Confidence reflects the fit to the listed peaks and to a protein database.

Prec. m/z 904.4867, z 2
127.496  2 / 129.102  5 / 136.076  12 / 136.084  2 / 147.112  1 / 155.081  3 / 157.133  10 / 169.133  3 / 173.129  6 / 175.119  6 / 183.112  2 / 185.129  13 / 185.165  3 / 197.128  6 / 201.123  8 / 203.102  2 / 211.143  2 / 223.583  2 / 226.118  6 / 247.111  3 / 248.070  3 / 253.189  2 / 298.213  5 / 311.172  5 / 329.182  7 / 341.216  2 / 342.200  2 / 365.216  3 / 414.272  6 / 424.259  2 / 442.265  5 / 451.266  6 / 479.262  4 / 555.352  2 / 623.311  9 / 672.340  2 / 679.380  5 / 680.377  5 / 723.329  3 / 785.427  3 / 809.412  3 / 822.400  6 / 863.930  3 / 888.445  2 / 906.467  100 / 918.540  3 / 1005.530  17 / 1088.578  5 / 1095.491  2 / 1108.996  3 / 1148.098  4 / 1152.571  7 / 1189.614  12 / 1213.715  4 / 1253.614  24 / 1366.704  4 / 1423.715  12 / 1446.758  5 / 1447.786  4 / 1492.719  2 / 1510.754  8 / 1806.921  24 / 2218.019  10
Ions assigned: 175.12 (y1) | 451.27 (y3) | 623.31 (y5) | 809.41 (y7) | 906.47 (y8) | 1005.53 (y9) | 1152.57 (y10) | 1253.61 (y11) | 1366.70 (y12) | 1423.72 (y13) | 1510.75 (y14) | 185.13 (b2) | 298.21 (b3) | 442.27 (b5) | 555.35 (b6) | 888.45 (y8-H2O) | 1088.58 (y10-CH4SO) | 1189.61 (y11-CH4SO) | 1446.76 (y14-CH4SO) | 424.26 (b5-H2O) | 785.43 (b8-H2O) | 157.13 (a2) | 414.27 (a5) | 169.13 (int. VP-CO) | 173.13 (int. IS-CO) | 183.11 (int. IS-H2O) | 197.13 (int. VP) | 201.12 (int. IS) | 247.11 (int. M[Oxidation]V) | 136.08 (Imm-Y)
Assignment: AIISGLTM[Oxidation]VPSVGDIYR
Reliability: 99%
Mods: oxidation on M8 | Chemical formula: C80H134N20O25S | Monoisotopic mass: 1806.9550 Da | Error: +2.1 ppm | Matched intensity: 70% | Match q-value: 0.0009 | Neutral mass: 1806.959 Da | Residues the ladder does not order: A1-I2, S11-V12, G13-D14, I15-Y16

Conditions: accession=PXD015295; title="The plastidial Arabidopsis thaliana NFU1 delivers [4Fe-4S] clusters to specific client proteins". Biological source: Arabidopsis thaliana. The sample: material: seedlings; time: 14 days; extract: anti-GFP co-immunoprecipitate. The peptides result from digestion with trypsin. Acquisition instrument: Q Exactive. Multiply charged fragments may be listed at their singly charged m/z, since the data were charge-deconvoluted.